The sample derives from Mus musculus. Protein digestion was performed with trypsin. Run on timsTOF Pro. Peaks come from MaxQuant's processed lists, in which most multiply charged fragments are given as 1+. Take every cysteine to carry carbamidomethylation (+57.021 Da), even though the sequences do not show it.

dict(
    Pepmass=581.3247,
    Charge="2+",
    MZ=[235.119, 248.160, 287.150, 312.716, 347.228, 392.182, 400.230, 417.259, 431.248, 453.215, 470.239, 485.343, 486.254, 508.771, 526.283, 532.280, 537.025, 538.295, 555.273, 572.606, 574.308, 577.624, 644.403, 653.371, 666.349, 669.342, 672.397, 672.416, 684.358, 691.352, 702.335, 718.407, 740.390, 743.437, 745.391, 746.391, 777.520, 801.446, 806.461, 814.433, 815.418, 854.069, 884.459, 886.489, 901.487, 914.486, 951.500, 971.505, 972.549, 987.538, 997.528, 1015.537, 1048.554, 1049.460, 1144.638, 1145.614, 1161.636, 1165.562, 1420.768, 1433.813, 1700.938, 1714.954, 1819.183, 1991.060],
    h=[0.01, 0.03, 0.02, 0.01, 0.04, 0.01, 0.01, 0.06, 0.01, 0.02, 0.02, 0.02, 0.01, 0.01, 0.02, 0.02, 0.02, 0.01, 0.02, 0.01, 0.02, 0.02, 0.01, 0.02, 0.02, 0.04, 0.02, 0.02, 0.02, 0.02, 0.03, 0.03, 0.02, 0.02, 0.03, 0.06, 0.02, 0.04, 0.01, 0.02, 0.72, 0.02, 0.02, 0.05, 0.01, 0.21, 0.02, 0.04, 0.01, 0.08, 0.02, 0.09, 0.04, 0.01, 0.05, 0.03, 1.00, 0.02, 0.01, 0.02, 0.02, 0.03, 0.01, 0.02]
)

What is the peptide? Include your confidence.
LFRPWDVTK
P(correct): 99%

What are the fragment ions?
248.160 → y2
347.228 → y3
745.391 → y6
901.487 → y7
1048.554 → y8
417.259 → b3
815.418 → b6
914.486 → b7
1015.537 → b8
884.459 → y7-NH3
400.230 → b3-NH3
997.528 → b8-H2O
886.489 → a7
987.538 → a8
1161.636 → p

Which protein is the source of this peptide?
Ubiquitin-like modifier-activating enzyme 1 (Uba1, Q02053), residues 518 to 526.

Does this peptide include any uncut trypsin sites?
None.